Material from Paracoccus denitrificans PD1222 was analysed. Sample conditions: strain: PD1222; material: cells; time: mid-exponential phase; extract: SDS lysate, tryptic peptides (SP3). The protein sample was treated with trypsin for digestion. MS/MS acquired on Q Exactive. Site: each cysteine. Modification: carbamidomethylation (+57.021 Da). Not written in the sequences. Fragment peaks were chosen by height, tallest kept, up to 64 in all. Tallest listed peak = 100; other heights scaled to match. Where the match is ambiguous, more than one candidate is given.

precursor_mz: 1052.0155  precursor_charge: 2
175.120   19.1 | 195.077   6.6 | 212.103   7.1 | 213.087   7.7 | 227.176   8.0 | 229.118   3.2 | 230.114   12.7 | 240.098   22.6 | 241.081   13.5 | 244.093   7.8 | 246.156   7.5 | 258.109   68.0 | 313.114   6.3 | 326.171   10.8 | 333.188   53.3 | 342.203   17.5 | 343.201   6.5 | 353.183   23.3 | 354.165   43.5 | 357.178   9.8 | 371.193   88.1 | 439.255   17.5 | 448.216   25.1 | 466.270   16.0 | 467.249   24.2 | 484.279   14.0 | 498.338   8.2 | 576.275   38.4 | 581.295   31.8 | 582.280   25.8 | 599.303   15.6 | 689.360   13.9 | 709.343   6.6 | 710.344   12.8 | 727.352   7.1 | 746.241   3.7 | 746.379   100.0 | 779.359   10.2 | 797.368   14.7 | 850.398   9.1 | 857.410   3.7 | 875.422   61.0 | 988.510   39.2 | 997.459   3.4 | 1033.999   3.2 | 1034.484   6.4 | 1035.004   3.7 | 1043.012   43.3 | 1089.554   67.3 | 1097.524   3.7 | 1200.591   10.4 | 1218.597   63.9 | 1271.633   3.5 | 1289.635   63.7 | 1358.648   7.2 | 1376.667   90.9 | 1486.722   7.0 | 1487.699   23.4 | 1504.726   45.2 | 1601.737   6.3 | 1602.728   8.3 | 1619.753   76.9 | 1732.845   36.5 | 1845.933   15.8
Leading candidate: QELLDQSAETLEGLQDSAR
Estimated confidence: 0.99
Modified residues: none
Formula: C86H143N25O36
Theoretical neutral mass: 2102.0128 Da
Precursor mass error: +1.8 ppm
Share of listed intensity explained: 92%
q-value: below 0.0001
Order not shown by the fragments: Q1-E2
Fragment assignments: 746.379 (y7), 1376.667 (y13), 371.193 (b3), 1619.753 (y15), 258.109 (b2), 1089.554 (y10), 1218.597 (y11), 1289.635 (y12), 875.422 (y8), 333.188 (y3), 1504.726 (y14), 354.165 (b3-NH3), 1043.012 (parent-H2O(2+)), 988.510 (y9), 576.275 (y5), 1732.845 (y16), 581.295 (b5-H2O), 582.280 (b5-NH3), 448.216 (y4), 467.249 (b4-NH3), 1487.699 (y14-NH3), 353.183 (b3-H2O), 240.098 (b2-H2O), 175.120 (y1), 342.203 (int. LLD), 466.270 (b4-H2O), 1845.933 (y17), 599.303 (b5), 797.368 (b7-NH3), 484.279 (b4), 689.360 (y6), 241.081 (b2-NH3), 710.344 (b6-NH3), 230.114 (a2), 1200.591 (y11-H2O), 357.178 (int. LDQ), 1602.728 (y15-NH3), 227.176 (int. LL), 244.093 (int. DQ), 246.156 (y2), 1358.648 (y13-H2O), 1486.722 (y14-H2O), 343.201 (a3), 1601.737 (y15-H2O), 857.410 (y8-H2O), 1271.633 (y12-H2O), 229.118 (int. LD)